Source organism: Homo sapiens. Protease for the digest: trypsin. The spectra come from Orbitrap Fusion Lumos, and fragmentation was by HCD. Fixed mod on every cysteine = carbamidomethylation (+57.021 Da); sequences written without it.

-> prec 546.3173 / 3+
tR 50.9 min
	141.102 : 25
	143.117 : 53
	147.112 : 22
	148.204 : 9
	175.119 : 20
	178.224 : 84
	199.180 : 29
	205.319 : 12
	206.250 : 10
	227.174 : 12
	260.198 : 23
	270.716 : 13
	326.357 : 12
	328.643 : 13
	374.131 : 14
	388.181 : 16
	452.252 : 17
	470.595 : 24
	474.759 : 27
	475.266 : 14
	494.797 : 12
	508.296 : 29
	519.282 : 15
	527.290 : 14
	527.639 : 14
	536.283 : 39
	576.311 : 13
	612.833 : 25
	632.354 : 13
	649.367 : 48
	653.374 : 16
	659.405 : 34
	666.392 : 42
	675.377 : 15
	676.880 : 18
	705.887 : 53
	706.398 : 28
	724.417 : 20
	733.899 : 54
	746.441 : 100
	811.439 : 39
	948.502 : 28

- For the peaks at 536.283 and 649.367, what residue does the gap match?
  The step is 113.084; leucine or isoleucine (L/I) has residue mass 113.084 and matches it.

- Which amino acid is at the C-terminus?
  Lysine, i.e. K.

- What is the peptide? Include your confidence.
  LLHGDIK(gg)SSNVVIK (confidence 99%)

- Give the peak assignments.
  746.441: y_7, 705.887: y_12++, 649.367: b_6, 536.283: b_5, 659.405: y_6, 199.180: a_2, 260.198: y_2, 147.112: y_1, 388.181: int(SSNV), 227.174: b_2, 494.797: y_8++

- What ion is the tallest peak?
  For m/z 746.441, the assignment is y_7: the last 7 residues (SSNVVIK), charge 1+.